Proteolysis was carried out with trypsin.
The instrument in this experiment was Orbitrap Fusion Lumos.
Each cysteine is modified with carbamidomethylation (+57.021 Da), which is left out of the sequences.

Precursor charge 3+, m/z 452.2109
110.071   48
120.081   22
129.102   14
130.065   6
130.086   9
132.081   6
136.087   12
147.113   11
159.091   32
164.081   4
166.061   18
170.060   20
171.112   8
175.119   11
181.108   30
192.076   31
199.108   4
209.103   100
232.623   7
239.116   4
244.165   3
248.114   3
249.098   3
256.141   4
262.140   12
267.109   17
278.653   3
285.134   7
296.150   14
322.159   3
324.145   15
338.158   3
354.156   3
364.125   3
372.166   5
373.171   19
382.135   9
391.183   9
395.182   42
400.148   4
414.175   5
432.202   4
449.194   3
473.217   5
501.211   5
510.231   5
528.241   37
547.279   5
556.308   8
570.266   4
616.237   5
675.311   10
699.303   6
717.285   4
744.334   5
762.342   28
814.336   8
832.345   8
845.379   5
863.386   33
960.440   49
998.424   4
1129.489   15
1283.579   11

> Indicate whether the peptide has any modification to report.
No modification to report.

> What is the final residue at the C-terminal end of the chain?
K = lysine.

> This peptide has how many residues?
11 amino acid residues.

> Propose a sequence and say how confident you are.
AHWPTSFHEDK
Assignment confidence: confident

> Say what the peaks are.
110.071 (H immonium), 120.081 (F immonium), 129.102 (y1-18), 130.086 (y1-17), 147.113 (y1), 159.091 (W immonium), 171.112 (internal-PT-28), 181.108 (a2), 199.108 (internal-PT), 209.103 (b2), 249.098 (internal-HE-18), 262.140 (y2), 267.109 (internal-HE), 285.134 (internal-FH), 296.150 (internal-HW-28), 324.145 (internal-HW), 338.158 (y5^2+), 354.156 (internal-SFH-18), 364.125 (internal-HED-18), 372.166 (internal-SFH), 373.171 (y3-18), 382.135 (internal-HED), 391.183 (y3), 395.182 (b3), 414.175 (internal-FHE), 432.202 (y7^2+), 473.217 (internal-TSFH), 501.211 (internal-SFHE), 510.231 (y4-18), 528.241 (y4), 570.266 (internal-PTSFH), 675.311 (y5), 744.334 (y6-18), 762.342 (y6), 845.379 (y7-18), 863.386 (y7), 960.440 (y8), 1129.489 (y9-17), 1283.579 (y10)

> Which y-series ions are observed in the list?
y1, y2, y3, y4, y5, y6, y7, y8 and y10.

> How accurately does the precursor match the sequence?
Theory gives m/z 452.2107; the error is then +0.5 ppm.